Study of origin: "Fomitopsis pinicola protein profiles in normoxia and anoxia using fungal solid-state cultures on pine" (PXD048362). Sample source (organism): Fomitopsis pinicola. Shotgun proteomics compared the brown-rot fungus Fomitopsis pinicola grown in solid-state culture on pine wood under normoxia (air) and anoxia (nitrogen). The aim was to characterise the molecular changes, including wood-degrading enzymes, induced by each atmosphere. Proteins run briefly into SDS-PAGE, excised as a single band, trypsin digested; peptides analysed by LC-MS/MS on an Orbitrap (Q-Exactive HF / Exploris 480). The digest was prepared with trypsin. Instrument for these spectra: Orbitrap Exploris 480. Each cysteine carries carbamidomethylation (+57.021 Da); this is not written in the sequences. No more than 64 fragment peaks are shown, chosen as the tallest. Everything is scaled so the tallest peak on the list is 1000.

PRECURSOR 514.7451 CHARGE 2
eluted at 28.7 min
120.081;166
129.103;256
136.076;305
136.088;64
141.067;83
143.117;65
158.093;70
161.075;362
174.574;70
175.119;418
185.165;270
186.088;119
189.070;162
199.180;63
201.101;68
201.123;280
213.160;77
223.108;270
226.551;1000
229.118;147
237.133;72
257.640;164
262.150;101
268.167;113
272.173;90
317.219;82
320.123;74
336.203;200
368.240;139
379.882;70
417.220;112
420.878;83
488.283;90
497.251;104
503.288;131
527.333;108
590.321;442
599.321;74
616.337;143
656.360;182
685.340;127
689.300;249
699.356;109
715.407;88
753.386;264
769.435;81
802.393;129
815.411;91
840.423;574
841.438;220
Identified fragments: 136.076 = imm. Y | 158.093 = y1-NH3 | 161.075 = a2 | 175.119 = y1 | 189.070 = b2 | 262.150 = y2 | 503.288 = y4 | 590.321 = y5 | 753.386 = y6 | 840.423 = y7
Proposed sequence: GMSYSLQSR
Confidence in the match: 99%
Modified residues: none
Precursor mass error: -0.0 ppm
Share of listed intensity explained: 32%
Cleavages seen: 6 of 8
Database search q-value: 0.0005
Precursor neutral mass: 1027.476 Da
Order not fixed by the main ion series: G1-M2, L6-Q7